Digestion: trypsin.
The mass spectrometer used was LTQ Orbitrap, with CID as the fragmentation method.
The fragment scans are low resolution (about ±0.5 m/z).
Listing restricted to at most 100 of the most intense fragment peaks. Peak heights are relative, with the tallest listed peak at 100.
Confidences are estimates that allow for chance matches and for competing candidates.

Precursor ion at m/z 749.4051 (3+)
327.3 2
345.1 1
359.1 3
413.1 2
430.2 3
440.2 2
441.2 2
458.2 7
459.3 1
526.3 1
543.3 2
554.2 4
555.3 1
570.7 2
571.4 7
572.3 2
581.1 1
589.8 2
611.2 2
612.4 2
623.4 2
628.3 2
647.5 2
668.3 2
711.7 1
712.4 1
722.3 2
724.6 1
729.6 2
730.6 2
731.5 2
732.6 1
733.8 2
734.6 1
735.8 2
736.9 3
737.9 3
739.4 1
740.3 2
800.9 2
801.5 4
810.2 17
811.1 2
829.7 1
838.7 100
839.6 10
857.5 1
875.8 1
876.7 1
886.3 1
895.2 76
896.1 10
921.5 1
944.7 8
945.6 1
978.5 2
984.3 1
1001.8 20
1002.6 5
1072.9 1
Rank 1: IMNVIGEPVDEAGPLVTAHKR (prob. 99%)
Mods: none | Error: +2.0 ppm | Stretches of unproven order: I1-M2, E7-R21
Fragment ions: b3+ = 359.1, a4+ = 430.2, b4-NH3+ = 441.2, b4+ = 458.2, b4+ 13C = 459.3, b5-NH3+ = 554.2, b5-NH3+ 13C = 555.3, b5+ = 571.4, b5+ 13C = 572.3, b6-NH3+ = 611.2, b6+ = 628.3, b7-NH3+ = 740.3, y15-H2O++ = 800.9, y15++ = 810.2, y16++ = 838.7, y17++ = 895.2, y18++ = 944.7, y19++ = 1001.8